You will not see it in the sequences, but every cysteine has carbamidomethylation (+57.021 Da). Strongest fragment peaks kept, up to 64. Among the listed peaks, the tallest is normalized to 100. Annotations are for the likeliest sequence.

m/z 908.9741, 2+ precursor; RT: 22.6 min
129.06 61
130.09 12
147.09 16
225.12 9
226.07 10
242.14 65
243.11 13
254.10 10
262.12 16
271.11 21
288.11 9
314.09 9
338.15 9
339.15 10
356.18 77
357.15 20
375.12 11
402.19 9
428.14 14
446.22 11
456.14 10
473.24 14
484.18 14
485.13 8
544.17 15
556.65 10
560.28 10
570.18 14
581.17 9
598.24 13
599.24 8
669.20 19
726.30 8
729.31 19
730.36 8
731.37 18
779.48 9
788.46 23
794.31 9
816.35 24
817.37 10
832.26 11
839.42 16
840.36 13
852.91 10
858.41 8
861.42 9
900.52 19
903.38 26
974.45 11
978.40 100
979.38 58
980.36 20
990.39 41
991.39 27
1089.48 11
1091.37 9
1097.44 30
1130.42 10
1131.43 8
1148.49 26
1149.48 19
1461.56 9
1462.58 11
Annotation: y1 at 147.09, y2 at 262.12, y3 at 375.12, y4 at 446.22, y5 at 560.28, y7 at 794.31, y9 at 978.40, y11 at 1148.49, y14 at 1461.56, y14(2+) at 731.37, y15(2+) at 788.46, b2 at 242.14, b3 at 356.18, b6 at 669.20, b7 at 726.30, b8 at 839.42, y1-H2O at 129.06, b2-NH3 at 225.12, b3-H2O at 338.15, b3-NH3 at 339.15, y9 isotope at 979.38, y11 isotope at 1149.48
Proposed sequence: LKNPTDGLPSSFNALDK (prob. 0.99)
Molecular formula: C80H129N21O27
Calculated monoisotopic mass: 1815.9367 Da
Intensity explained: 51%
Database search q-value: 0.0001
Measured neutral mass: 1815.934 Da
Stretches of unproven order: L1-K2, P4-D6, P9-S10, S11-F12

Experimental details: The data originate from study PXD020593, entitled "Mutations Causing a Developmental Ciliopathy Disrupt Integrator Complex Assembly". The study's record names Drosophila melanogaster and Homo sapiens. The sample: strain: S2. Proteolytic enzyme: trypsin. The data come from Orbitrap Fusion. Fragment m/z values are accurate only to about 0.5.